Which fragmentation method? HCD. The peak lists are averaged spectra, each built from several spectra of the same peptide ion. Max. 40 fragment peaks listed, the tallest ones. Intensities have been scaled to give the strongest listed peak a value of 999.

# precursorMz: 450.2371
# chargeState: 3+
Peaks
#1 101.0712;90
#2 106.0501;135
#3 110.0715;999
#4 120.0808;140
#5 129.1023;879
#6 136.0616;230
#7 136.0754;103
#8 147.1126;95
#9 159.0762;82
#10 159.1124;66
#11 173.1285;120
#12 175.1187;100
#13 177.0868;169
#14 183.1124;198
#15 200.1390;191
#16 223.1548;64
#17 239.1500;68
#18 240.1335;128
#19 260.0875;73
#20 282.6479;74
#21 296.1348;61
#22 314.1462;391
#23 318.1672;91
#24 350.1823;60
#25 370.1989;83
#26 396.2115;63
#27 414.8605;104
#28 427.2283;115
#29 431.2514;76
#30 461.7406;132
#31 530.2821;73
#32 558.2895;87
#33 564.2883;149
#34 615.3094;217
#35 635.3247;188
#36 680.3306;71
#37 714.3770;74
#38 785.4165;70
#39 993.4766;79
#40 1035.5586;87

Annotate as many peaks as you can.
{"110.07": "imm. H", "314.15": "y_3+", "615.31": "b_6+", "635.32": "y_6+", "177.09": "y_2+", "564.29": "y_5+", "120.08": "b_2-H2O++", "106.05": "y_1+", "461.74": "b_9++", "240.13": "b_2-NH3+", "427.23": "y_4+", "318.17": "y_6++", "101.07": "imm. Q", "558.29": "b_5+", "1035.56": "b_10+", "159.08": "y_2-H2O+", "993.48": "y_10+", "282.65": "y_5++", "714.38": "b_7+", "260.09": "SDG internal", "785.42": "b_8+", "239.15": "b_2-H2O+", "396.21": "y_8++", "296.13": "y_3-H2O+"}

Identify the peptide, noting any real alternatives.
KQVSDGVAHIHAS
Match probability: 0.99